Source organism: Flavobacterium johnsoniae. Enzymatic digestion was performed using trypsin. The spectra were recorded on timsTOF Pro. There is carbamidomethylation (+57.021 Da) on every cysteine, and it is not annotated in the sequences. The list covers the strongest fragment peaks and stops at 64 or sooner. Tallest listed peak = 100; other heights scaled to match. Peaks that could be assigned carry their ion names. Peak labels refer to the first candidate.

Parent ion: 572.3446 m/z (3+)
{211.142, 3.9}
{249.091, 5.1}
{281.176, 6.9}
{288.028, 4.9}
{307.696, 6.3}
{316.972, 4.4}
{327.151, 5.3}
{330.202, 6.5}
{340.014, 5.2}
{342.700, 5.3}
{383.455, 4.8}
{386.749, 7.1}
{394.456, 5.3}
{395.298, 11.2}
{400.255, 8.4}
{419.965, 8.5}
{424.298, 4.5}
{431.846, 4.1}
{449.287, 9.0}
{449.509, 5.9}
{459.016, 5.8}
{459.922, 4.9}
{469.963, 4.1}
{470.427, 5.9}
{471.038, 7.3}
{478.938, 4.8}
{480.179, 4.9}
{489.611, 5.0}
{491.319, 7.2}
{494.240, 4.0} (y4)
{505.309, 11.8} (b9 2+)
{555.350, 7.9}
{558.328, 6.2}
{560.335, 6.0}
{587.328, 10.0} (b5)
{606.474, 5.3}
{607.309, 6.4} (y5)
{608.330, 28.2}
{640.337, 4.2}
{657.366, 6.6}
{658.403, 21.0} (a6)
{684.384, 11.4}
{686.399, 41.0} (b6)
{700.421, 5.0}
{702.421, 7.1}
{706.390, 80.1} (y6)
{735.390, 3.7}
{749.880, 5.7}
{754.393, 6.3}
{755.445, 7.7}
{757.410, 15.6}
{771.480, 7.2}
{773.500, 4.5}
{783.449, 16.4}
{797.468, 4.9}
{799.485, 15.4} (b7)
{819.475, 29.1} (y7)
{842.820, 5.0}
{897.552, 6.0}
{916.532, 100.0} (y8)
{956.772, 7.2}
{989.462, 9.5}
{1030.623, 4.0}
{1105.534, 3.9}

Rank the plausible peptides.
(pyro)-QHKPIVIPIVIDGFR
P(correct): 0.90
Runners-up: -

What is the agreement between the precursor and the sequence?
+11.0 ppm, based on a calculated m/z of 572.3383.